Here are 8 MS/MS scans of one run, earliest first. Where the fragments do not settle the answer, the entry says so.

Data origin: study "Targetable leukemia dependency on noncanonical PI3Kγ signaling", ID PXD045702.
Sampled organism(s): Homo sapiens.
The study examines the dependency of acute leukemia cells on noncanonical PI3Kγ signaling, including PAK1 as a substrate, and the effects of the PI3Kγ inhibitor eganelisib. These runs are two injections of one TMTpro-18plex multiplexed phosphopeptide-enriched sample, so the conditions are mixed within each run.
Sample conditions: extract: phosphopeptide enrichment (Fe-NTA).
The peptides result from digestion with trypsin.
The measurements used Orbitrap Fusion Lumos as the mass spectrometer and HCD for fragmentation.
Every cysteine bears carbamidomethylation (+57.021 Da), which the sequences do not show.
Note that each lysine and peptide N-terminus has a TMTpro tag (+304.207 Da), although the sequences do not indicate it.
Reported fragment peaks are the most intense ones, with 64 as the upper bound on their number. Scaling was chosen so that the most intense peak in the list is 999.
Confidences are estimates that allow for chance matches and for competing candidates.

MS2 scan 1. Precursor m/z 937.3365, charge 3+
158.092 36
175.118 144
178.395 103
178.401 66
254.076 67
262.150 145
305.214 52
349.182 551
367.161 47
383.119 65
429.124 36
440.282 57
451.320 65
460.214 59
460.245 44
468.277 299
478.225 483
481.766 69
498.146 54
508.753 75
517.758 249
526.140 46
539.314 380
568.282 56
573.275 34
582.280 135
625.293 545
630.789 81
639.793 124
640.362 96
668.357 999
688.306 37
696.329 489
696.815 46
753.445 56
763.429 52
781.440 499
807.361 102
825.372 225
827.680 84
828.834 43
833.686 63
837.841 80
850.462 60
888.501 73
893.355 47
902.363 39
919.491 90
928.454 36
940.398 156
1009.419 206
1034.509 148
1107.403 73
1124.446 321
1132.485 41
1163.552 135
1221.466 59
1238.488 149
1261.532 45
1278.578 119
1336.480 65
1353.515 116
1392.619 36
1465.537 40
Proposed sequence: YAEIS[+79.9663]S[+79.9663]DEDNDS[+79.9663]DEAFESSR (confidence 98%)
Matched peaks:
158.092 36 y1-NH3
175.118 144 y1
178.395 103 ?
178.401 66 ?
254.076 67 ?
262.150 145 y2
305.214 52 whole tag
349.182 551 y3
367.161 47 ?
383.119 65 ?
429.124 36 ?
440.282 57 a1
451.320 65 ?
460.214 59 y4-H2O
460.245 44 ?
468.277 299 b1
478.225 483 y4
481.766 69 ?
498.146 54 ?
508.753 75 ?
517.758 249 ?
526.140 46 ?
539.314 380 b2
568.282 56 ?
573.275 34 ?
582.280 135 ?
625.293 545 y5
630.789 81 ?
639.793 124 ?
640.362 96 a3
668.357 999 b3
688.306 37 ?
696.329 489 y6
696.815 46 ?
753.445 56 a4
763.429 52 b4-H2O
781.440 499 b4
807.361 102 y7-H2O
825.372 225 y7
827.680 84 ?
828.834 43 ?
833.686 63 ?
837.841 80 ?
850.462 60 b5-H3PO4
888.501 73 ?
893.355 47 ?
902.363 39 ?
919.491 90 ?
928.454 36 ?
940.398 156 y8
1009.419 206 y9-H3PO4
1034.509 148 ?
1107.403 73 y9
1124.446 321 y10-H3PO4
1132.485 41 b7-H3PO4
1163.552 135 ?
1221.466 59 ?
1238.488 149 y11-H3PO4
1261.532 45 b8-H3PO4
1278.578 119 ?
1336.480 65 ?
1353.515 116 y12-H3PO4
1392.619 36 ?
1465.537 40 ?

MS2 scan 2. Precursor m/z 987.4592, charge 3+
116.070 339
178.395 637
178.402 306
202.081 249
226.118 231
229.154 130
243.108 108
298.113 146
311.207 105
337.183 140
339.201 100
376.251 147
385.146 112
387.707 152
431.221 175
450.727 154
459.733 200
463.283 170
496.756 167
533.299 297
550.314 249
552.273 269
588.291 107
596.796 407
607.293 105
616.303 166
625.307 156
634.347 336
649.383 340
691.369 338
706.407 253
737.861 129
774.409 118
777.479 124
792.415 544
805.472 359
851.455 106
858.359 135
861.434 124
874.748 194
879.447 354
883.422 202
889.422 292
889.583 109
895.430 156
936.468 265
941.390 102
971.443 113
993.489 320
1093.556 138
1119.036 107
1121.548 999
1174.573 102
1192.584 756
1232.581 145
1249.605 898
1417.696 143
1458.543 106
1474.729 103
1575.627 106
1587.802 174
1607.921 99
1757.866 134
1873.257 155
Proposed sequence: GGNTGTSGGQAGPAGLST[+79.9663]PSTSTSNNSLP as its M+1 isotope (confidence 30%); else GGNTGTSGGQAGPAGLSTPS[+79.9663]TSTSNNSLP as its M+1 isotope (confidence 15%); else GGNTGTSGGQAGPAGLS[+79.9663]TPSTSTSNNSLP as its M+1 isotope (confidence 15%); else GGNTGTSGGQAGPAGLSTPSTS[+79.9663]TSNNSLP as its M+1 isotope (confidence 10%); else something unlisted (confidence 30%)
Matched peaks, assuming the first:
116.070 339 y1
178.395 637 ?
178.402 306 ?
202.081 249 int(SN)
226.118 231 int(AGP)
229.154 130 y2
243.108 108 int(GGQ)
298.113 146 ?
311.207 105 ?
337.183 140 ?
339.201 100 int(PAGL)
376.251 147 ?
385.146 112 ?
387.707 152 ?
431.221 175 ?
450.727 154 ?
459.733 200 ?
463.283 170 ?
496.756 167 ?
533.299 297 b3
550.314 249 ?
552.273 269 ?
588.291 107 ?
596.796 407 ?
607.293 105 ?
616.303 166 ?
625.307 156 ?
634.347 336 b4
649.383 340 ?
691.369 338 b5
706.407 253 ?
737.861 129 ?
774.409 118 b6-H2O
777.479 124 ?
792.415 544 b6
805.472 359 ?
851.455 106 a7
858.359 135 ?
861.434 124 b7-H2O
874.748 194 ?
879.447 354 b7
883.422 202 ?
889.422 292 ?
889.583 109 ?
895.430 156 ?
936.468 265 b8
941.390 102 ?
971.443 113 ?
993.489 320 b9
1093.556 138 a10
1119.036 107 ?
1121.548 999 b10
1174.573 102 b11-H2O
1192.584 756 b11
1232.581 145 b12-NH3
1249.605 898 b12
1417.696 143 b14
1458.543 106 ?
1474.729 103 b15
1575.627 106 ?
1587.802 174 b16
1607.921 99 ?
1757.866 134 b18-H3PO4
1873.257 155 ?

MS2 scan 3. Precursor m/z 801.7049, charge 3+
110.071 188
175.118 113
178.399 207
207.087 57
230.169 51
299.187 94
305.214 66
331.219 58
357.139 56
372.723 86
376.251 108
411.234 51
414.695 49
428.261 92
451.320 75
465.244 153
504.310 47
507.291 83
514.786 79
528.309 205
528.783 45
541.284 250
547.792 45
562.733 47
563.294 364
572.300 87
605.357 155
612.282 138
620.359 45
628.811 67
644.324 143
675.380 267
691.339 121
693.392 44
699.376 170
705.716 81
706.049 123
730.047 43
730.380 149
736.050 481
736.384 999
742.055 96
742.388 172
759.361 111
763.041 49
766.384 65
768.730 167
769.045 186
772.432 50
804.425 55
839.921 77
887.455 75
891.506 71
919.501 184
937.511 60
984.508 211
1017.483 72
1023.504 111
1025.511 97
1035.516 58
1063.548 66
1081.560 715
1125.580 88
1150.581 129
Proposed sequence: AMVS[+79.9663]PFHS[+79.9663]PPSTPSSPGVR as its M+1 isotope (confidence 99%)
Matched peaks:
110.071 188 imm. H
175.118 113 y1
178.399 207 ?
207.087 57 ?
230.169 51 ?
299.187 94 ?
305.214 66 whole tag
331.219 58 ?
357.139 56 ?
372.723 86 ?
376.251 108 b1
411.234 51 y4-NH3
414.695 49 ?
428.261 92 y4
451.320 75 ?
465.244 153 ?
504.310 47 ?
507.291 83 b2
514.786 79 ?
528.309 205 ?
528.783 45 b7-H3PO4(2+)
541.284 250 y11(2+)
547.792 45 ?
562.733 47 ?
563.294 364 ?
572.300 87 ?
605.357 155 ?
612.282 138 b8-H3PO4(2+)
620.359 45 ?
628.811 67 ?
644.324 143 y13-H3PO4(2+)
675.380 267 b4-H3PO4
691.339 121 ?
693.392 44 ?
699.376 170 y7
705.716 81 ?
706.049 123 ?
730.047 43 ?
730.380 149 ?
736.050 481 ?
736.384 999 ?
742.055 96 ?
742.388 172 ?
759.361 111 ?
763.041 49 ?
766.384 65 y15-H3PO4(2+)
768.730 167 ?
769.045 186 ?
772.432 50 b5-H3PO4
804.425 55 ?
839.921 77 ?
887.455 75 y9
891.506 71 ?
919.501 184 b6-H3PO4
937.511 60 ?
984.508 211 y10
1017.483 72 b6
1023.504 111 ?
1025.511 97 ?
1035.516 58 ?
1063.548 66 y11-H2O
1081.560 715 y11
1125.580 88 ?
1150.581 129 y12-H3PO4

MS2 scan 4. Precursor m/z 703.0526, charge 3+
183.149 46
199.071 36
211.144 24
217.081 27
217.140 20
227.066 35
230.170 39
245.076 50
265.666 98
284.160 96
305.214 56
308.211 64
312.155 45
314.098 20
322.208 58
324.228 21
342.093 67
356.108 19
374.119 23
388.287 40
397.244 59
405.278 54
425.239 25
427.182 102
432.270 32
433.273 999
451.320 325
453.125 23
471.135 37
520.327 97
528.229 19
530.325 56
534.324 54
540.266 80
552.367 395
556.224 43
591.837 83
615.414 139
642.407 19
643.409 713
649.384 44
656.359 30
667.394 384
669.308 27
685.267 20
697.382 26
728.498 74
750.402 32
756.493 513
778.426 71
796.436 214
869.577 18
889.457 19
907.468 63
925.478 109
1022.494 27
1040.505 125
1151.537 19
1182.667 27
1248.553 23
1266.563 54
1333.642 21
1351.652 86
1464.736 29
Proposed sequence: QPLLLS[-18.0106]EDEEDTK (confidence 80%); else QPLLLSE[-18.0106]DEEDTK (confidence 5%)
Matched peaks, assuming the first:
183.149 46 int(PL-CO)
199.071 36 int(S[-18.0106]E)
211.144 24 int(PL)
217.081 27 int(DT)
217.140 20 ?
227.066 35 int(ED-H2O)
230.170 39 ?
245.076 50 int(ED)
265.666 98 ?
284.160 96 ?
305.214 56 whole tag
308.211 64 ?
312.155 45 int(LS[-18.0106]E)
314.098 20 int(S[-18.0106]ED)
322.208 58 ?
324.228 21 int(PLL)
342.093 67 ?
356.108 19 int(EDE-H2O)
374.119 23 int(EDE)
388.287 40 ?
397.244 59 ?
405.278 54 a1
425.239 25 int(LLS[-18.0106]E)
427.182 102 int(LS[-18.0106]ED)
432.270 32 ?
433.273 999 b1
451.320 325 y1
453.125 23 ?
471.135 37 ?
520.327 97 ?
528.229 19 ?
530.325 56 b2
534.324 54 ?
540.266 80 ?
552.367 395 y2
556.224 43 ?
591.837 83 ?
615.414 139 a3
642.407 19 ?
643.409 713 b3
649.384 44 y3-H2O
656.359 30 ?
667.394 384 y3
669.308 27 ?
685.267 20 ?
697.382 26 prec-NH3(3+)
728.498 74 a4
750.402 32 ?
756.493 513 b4
778.426 71 y4-H2O
796.436 214 y4
869.577 18 b5
889.457 19 ?
907.468 63 y5-H2O
925.478 109 y5
1022.494 27 y6-H2O
1040.505 125 y6
1151.537 19 y7-H2O
1182.667 27 b8
1248.553 23 ?
1266.563 54 ?
1333.642 21 y9-H2O
1351.652 86 y9
1464.736 29 y10

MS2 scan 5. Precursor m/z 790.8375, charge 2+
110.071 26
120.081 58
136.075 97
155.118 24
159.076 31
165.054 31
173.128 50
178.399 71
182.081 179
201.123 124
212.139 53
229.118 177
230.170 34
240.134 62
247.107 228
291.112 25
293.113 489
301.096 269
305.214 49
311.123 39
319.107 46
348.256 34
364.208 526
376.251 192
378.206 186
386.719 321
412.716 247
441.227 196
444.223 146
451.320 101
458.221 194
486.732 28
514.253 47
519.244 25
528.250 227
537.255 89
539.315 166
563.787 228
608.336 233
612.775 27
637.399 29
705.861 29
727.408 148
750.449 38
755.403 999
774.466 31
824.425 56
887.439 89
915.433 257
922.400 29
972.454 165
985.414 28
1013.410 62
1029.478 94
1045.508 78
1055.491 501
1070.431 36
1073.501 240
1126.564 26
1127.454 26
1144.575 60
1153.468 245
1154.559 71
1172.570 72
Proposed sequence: AYS[+79.9663]FCGTVEY (confidence 99%)
Matched peaks:
110.071 26 ?
120.081 58 imm. F
136.075 97 imm. Y
155.118 24 ?
159.076 31 int(GT)
165.054 31 ?
173.128 50 int(TV-CO)
178.399 71 ?
182.081 179 y1
201.123 124 int(TV)
212.139 53 ?
229.118 177 int(VE)
230.170 34 ?
240.134 62 ?
247.107 228 ?
291.112 25 ?
293.113 489 y2-H2O
301.096 269 int(CGT-H2O)
305.214 49 whole tag
311.123 39 y2
319.107 46 int(CGT)
348.256 34 a1
364.208 526 ?
376.251 192 b1
378.206 186 ?
386.719 321 ?
412.716 247 ?
441.227 196 ?
444.223 146 ?
451.320 101 ?
458.221 194 ?
486.732 28 ?
514.253 47 ?
519.244 25 ?
528.250 227 ?
537.255 89 ?
539.315 166 b2
563.787 228 ?
608.336 233 b3-H3PO4
612.775 27 ?
637.399 29 ?
705.861 29 ?
727.408 148 ?
750.449 38 ?
755.403 999 b4-H3PO4
774.466 31 ?
824.425 56 ?
887.439 89 ?
915.433 257 b5-H3PO4
922.400 29 ?
972.454 165 b6-H3PO4
985.414 28 a5
1013.410 62 b5
1029.478 94 ?
1045.508 78 ?
1055.491 501 ?
1070.431 36 b6
1073.501 240 b7-H3PO4
1126.564 26 ?
1127.454 26 ?
1144.575 60 ?
1153.468 245 b7-H2O
1154.559 71 ?
1172.570 72 b8-H3PO4

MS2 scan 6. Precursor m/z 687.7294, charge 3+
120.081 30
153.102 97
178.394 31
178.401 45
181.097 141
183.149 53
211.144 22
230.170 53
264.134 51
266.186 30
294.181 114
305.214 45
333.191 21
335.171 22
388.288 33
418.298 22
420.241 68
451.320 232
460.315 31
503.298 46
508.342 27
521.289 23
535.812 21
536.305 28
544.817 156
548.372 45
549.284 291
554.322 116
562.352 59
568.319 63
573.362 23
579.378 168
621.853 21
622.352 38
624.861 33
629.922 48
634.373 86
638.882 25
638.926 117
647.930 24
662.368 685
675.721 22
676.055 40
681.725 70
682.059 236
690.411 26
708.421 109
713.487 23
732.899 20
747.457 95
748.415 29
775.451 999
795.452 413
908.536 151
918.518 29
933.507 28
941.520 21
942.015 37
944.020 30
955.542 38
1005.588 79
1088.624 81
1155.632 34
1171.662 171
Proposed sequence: DEILPTT[-18.0106]PISEQK (confidence 85%); else DEILPT[-18.0106]TPISEQK (confidence 5%)
Matched peaks, assuming the first:
120.081 30 ?
153.102 97 int(T[-18.0106]P-CO)
178.394 31 ?
178.401 45 ?
181.097 141 int(T[-18.0106]P)
183.149 53 int(LP-CO)
211.144 22 int(LP)
230.170 53 ?
264.134 51 ?
266.186 30 ?
294.181 114 int(T[-18.0106]PI)
305.214 45 whole tag
333.191 21 ?
335.171 22 ?
388.288 33 ?
418.298 22 ?
420.241 68 b1
451.320 232 y1
460.315 31 ?
503.298 46 y6(2+)
508.342 27 ?
521.289 23 a2
535.812 21 y7-H2O(2+)
536.305 28 y7-NH3(2+)
544.817 156 y7(2+)
548.372 45 ?
549.284 291 b2
554.322 116 ?
562.352 59 y2-NH3
568.319 63 ?
573.362 23 ?
579.378 168 y2
621.853 21 ?
622.352 38 ?
624.861 33 ?
629.922 48 ?
634.373 86 a3
638.882 25 ?
638.926 117 ?
647.930 24 ?
662.368 685 b3
675.721 22 ?
676.055 40 ?
681.725 70 prec-H2O(3+)
682.059 236 prec-NH3(3+)
690.411 26 y3-H2O
708.421 109 y3
713.487 23 ?
732.899 20 ?
747.457 95 a4
748.415 29 ?
775.451 999 b4
795.452 413 y4
908.536 151 y5
918.518 29 ?
933.507 28 ?
941.520 21 ?
942.015 37 ?
944.020 30 ?
955.542 38 b6-H2O
1005.588 79 y6
1088.624 81 y7
1155.632 34 ?
1171.662 171 y8-H2O

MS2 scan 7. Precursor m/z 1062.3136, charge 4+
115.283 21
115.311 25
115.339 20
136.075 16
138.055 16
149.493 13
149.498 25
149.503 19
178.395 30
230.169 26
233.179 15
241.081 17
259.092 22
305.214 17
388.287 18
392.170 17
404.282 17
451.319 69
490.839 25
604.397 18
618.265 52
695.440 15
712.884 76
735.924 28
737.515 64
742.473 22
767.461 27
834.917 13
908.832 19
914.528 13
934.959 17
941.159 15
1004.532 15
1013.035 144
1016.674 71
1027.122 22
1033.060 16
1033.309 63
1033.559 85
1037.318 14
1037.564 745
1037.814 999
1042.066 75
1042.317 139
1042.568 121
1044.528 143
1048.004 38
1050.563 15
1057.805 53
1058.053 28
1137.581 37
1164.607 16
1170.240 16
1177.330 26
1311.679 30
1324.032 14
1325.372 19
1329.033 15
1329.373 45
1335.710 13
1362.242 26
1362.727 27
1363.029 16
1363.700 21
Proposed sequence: KPLS[+79.9663]PVRDNIQLTPEAEEDIFNKPECGR as its M+1 isotope (confidence 85%); else something unlisted (confidence 15%)
Matched peaks:
115.283 21 ?
115.311 25 ?
115.339 20 ?
136.075 16 ?
138.055 16 ?
149.493 13 ?
149.498 25 ?
149.503 19 ?
178.395 30 ?
230.169 26 ?
233.179 15 ?
241.081 17 ?
259.092 22 ?
305.214 17 whole tag
388.287 18 ?
392.170 17 y3
404.282 17 ?
451.319 69 ?
490.839 25 ?
604.397 18 ?
618.265 52 y5
695.440 15 ?
712.884 76 y9(2+)
735.924 28 ?
737.515 64 b1
742.473 22 ?
767.461 27 ?
834.917 13 y11(2+)
908.832 19 ?
914.528 13 ?
934.959 17 y13(2+)
941.159 15 b19(3+)
1004.532 15 ?
1013.035 144 ?
1016.674 71 b4-H3PO4
1027.122 22 b13-H3PO4(2+)
1033.060 16 ?
1033.309 63 ?
1033.559 85 ?
1037.318 14 ?
1037.564 745 prec-H3PO4(4+)
1037.814 999 prec-H3PO4(4+) M+1
1042.066 75 ?
1042.317 139 ?
1042.568 121 ?
1044.528 143 y24(3+)
1048.004 38 y15(2+)
1050.563 15 y6
1057.805 53 prec-NH3(4+)
1058.053 28 prec-NH3(4+) M+1
1137.581 37 ?
1164.607 16 y7
1170.240 16 y27(3+)
1177.330 26 ?
1311.679 30 y8
1324.032 14 ?
1325.372 19 ?
1329.033 15 ?
1329.373 45 ?
1335.710 13 ?
1362.242 26 b19-H3PO4(2+)
1362.727 27 ?
1363.029 16 ?
1363.700 21 ?

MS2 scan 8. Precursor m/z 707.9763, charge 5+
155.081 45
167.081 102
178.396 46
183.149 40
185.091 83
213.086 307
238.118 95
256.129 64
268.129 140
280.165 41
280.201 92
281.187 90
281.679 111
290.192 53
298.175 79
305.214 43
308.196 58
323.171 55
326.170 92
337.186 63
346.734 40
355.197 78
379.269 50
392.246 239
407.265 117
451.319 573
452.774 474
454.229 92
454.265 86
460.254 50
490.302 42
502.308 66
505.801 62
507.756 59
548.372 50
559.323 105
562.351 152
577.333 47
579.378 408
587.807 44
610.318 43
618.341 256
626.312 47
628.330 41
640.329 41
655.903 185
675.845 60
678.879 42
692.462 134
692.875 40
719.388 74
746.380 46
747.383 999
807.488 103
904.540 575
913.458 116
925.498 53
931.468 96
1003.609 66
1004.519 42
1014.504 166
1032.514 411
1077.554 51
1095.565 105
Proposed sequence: SPEEPSTPGTVVSS[+79.9663]PSISTPPIVPDIQK as its M+1 isotope (confidence 30%); else SPEEPSTPGTVVSSPSIST[+79.9663]PPIVPDIQK as its M+1 isotope (confidence 20%); else SPEEPSTPGTVVSSPSIS[+79.9663]TPPIVPDIQK as its M+1 isotope (confidence 15%); else SPEEPSTPGT[+79.9663]VVSSPSISTPPIVPDIQK as its M+1 isotope (confidence 10%); else something unlisted (confidence 25%)
Matched peaks, assuming the first:
155.081 45 int(PG)
167.081 102 int(PS-H2O)
178.396 46 ?
183.149 40 ?
185.091 83 int(PS)
213.086 307 int(PD)
238.118 95 int(TPG-H2O)
256.129 64 int(TPG)
268.129 140 ?
280.165 41 int(PSI-H2O)
280.201 92 ?
281.187 90 ?
281.679 111 y2-NH3(2+)
290.192 53 y2(2+)
298.175 79 int(PSI)
305.214 43 whole tag
308.196 58 int(PPI)
323.171 55 ?
326.170 92 int(PDI)
337.186 63 ?
346.734 40 y3(2+)
355.197 78 int(PGTV)
379.269 50 ?
392.246 239 b1
407.265 117 int(PPIV)
451.319 573 y1
452.774 474 y5(2+)
454.229 92 int(PDIQ)
454.265 86 int(PGTVV)
460.254 50 ?
490.302 42 ?
502.308 66 y6(2+)
505.801 62 ?
507.756 59 ?
548.372 50 ?
559.323 105 ?
562.351 152 y2-NH3
577.333 47 ?
579.378 408 y2
587.807 44 ?
610.318 43 ?
618.341 256 b3
626.312 47 ?
628.330 41 ?
640.329 41 ?
655.903 185 y9(2+)
675.845 60 ?
678.879 42 ?
692.462 134 y3
692.875 40 ?
719.388 74 a4
746.380 46 ?
747.383 999 b4
807.488 103 y4
904.540 575 y5
913.458 116 b6-H2O
925.498 53 ?
931.468 96 b6
1003.609 66 y6
1004.519 42 a7
1014.504 166 b7-H2O
1032.514 411 b7
1077.554 51 ?
1095.565 105 ?